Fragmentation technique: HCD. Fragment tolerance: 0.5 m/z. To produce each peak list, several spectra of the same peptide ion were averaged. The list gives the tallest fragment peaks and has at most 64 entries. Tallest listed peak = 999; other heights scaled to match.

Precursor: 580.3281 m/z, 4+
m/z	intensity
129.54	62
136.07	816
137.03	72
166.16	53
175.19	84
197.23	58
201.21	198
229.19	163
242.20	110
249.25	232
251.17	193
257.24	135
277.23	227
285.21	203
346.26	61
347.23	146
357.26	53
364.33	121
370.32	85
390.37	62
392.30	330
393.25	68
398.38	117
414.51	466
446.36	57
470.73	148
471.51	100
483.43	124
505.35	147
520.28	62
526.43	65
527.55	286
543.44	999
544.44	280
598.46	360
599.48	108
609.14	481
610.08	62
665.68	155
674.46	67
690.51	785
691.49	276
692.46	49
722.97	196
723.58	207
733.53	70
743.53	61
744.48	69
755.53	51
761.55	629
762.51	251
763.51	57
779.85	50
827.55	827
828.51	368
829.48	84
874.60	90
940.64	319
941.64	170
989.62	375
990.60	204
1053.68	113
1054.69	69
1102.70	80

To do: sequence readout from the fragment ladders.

Precursor at m/z 580.3281 and 4+, hence neutral mass 2317.283 Da.

y ions read from the C-terminal end; the starting point is water plus a proton (19.018):
y1 175.19: +156.17 = R
y3 347.23: +172.04 = a gap, perhaps A + T, or D + G
y4 446.36: +99.13 = V
y5 543.44: +97.08 = P
y6 690.51: +147.07 = F
y7 827.55: +137.04 = H
y8 940.64: +113.09 = L/I
y9 1053.68: +113.04 = L/I
From: last y ion; to: whole peptide (MH+); difference: 1264.61 = residues left unassigned

The b series goes from the N-terminus, and its starting value is a proton (1.007):
b ion 370.32: +369.31 = residues left unassigned
b ion 483.43: +113.11 = L/I
b ion 598.46: +115.03 = D
b ion 761.55: +163.09 = Y
b ion 874.60: +113.05 = L/I
b ion 989.62: +115.02 = D
b ion 1102.70: +113.08 = L/I

From b 1102.70, y 1053.68 and the neutral mass: 162.92 = Y

These singly charged ions give only part of the sequence: (369.31 Da)LDYLDLYLLHFPV(172.04 Da)R. Leu and Ile weigh the same, so both are written L.

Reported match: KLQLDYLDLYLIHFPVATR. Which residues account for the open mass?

Gap 369.31 -> KLQ (369.238)
Gap 172.04 -> AT (172.085)
Whole peptide: calculated 2317.283 Da, measured 2317.283.

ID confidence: 99%
Fragment matches: y5 = 543.44, y7 = 827.55, imm. Y = 136.07, y6 = 690.51, b6 = 761.55, y10^2 = 609.14, y7^2 = 414.51, b8 = 989.62, y7 M+1 = 828.51, b5 = 598.46, y8 = 940.64, y9^2 = 527.55, y5 M+1 = 544.44, y6 M+1 = 691.49, b6 M+1 = 762.51, b8 M+1 = 990.60, y12^2 = 722.97, y8 M+1 = 941.64, y11^2 = 665.68, y3 = 347.23, b4 = 483.43, y9 = 1053.68, b2 or b4^2 = 242.20, b5 M+1 = 599.48, b7 = 874.60, b3 = 370.32, y1 = 175.19, b9 = 1102.70, a6 = 733.53, y9 M+1 = 1054.69, b6-17 = 744.48, y5-17 = 526.43, y13^3 = 520.28, b6-18 = 743.53, y4 = 446.36